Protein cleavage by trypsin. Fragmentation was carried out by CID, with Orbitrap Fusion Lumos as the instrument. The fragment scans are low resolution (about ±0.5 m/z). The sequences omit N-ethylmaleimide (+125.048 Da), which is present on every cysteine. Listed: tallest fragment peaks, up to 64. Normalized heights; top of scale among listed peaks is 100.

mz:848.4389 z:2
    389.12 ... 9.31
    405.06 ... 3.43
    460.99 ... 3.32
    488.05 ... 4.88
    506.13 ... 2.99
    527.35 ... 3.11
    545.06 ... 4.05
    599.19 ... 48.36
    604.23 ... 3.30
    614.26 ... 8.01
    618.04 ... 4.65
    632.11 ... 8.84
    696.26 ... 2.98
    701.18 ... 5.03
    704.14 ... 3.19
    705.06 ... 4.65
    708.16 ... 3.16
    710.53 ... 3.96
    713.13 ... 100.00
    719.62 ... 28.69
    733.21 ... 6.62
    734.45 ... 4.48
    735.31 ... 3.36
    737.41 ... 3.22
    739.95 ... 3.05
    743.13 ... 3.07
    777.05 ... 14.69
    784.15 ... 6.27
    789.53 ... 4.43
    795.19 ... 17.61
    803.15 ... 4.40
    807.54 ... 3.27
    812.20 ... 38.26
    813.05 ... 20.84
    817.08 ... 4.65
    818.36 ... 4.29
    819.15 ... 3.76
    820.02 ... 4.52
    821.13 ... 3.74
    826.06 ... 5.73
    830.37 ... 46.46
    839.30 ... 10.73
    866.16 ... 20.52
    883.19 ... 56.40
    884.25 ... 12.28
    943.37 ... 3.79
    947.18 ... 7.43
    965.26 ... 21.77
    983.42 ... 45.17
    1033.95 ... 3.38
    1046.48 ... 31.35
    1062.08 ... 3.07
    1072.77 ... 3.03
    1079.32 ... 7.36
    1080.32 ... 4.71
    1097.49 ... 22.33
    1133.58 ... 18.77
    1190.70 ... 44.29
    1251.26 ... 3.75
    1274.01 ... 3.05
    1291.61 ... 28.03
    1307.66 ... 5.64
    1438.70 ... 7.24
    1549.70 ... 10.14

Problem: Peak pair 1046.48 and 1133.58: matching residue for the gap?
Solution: The gap comes to 87.10. The residue that fits is serine (S), residue mass 87.03.

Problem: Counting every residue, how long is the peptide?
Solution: 17 residues in total.

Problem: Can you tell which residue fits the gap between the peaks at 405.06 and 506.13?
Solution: Taking the difference yields 101.07, in agreement with threonine (T), residue mass 101.05.

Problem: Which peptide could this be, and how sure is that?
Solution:
1) TGVFTGSYAVNPLNGAK, probability 99%

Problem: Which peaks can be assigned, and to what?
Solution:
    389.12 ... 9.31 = y4
    405.06 ... 3.43 = b4
    460.99 ... 3.32 = none
    488.05 ... 4.88 = b5-H2O
    506.13 ... 2.99 = b5
    527.35 ... 3.11 = none
    545.06 ... 4.05 = b6-H2O
    599.19 ... 48.36 = y6
    604.23 ... 3.30 = none
    614.26 ... 8.01 = none
    618.04 ... 4.65 = none
    632.11 ... 8.84 = b7-H2O
    696.26 ... 2.98 = y7-NH3
    701.18 ... 5.03 = none
    704.14 ... 3.19 = none
    705.06 ... 4.65 = none
    708.16 ... 3.16 = none
    710.53 ... 3.96 = none
    713.13 ... 100.00 = y7
    719.62 ... 28.69 = y14^2
    733.21 ... 6.62 = none
    734.45 ... 4.48 = none
    735.31 ... 3.36 = none
    737.41 ... 3.22 = none
    739.95 ... 3.05 = none
    743.13 ... 3.07 = none
    777.05 ... 14.69 = none
    784.15 ... 6.27 = none
    789.53 ... 4.43 = none
    795.19 ... 17.61 = b8-H2O
    803.15 ... 4.40 = none
    807.54 ... 3.27 = none
    812.20 ... 38.26 = y8
    813.05 ... 20.84 = y8 isotope
    817.08 ... 4.65 = none
    818.36 ... 4.29 = none
    819.15 ... 3.76 = none
    820.02 ... 4.52 = none
    821.13 ... 3.74 = none
    826.06 ... 5.73 = none
    830.37 ... 46.46 = none
    839.30 ... 10.73 = p-H2O^2
    866.16 ... 20.52 = b9-H2O or y9-NH3
    883.19 ... 56.40 = y9
    884.25 ... 12.28 = none
    943.37 ... 3.79 = none
    947.18 ... 7.43 = none
    965.26 ... 21.77 = b10-H2O
    983.42 ... 45.17 = b10
    1033.95 ... 3.38 = none
    1046.48 ... 31.35 = y10
    1062.08 ... 3.07 = none
    1072.77 ... 3.03 = none
    1079.32 ... 7.36 = b11-H2O
    1080.32 ... 4.71 = none
    1097.49 ... 22.33 = b11
    1133.58 ... 18.77 = y11
    1190.70 ... 44.29 = y12
    1251.26 ... 3.75 = none
    1274.01 ... 3.05 = none
    1291.61 ... 28.03 = y13
    1307.66 ... 5.64 = b13
    1438.70 ... 7.24 = y14
    1549.70 ... 10.14 = b16

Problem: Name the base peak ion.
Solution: The peak at m/z 713.13 is the ion y7, which here means the last 7 residues (NPLNGAK), charge 1+.

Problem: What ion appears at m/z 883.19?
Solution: The peak at m/z 883.19 is y9: the last 9 residues (AVNPLNGAK), charge 1+.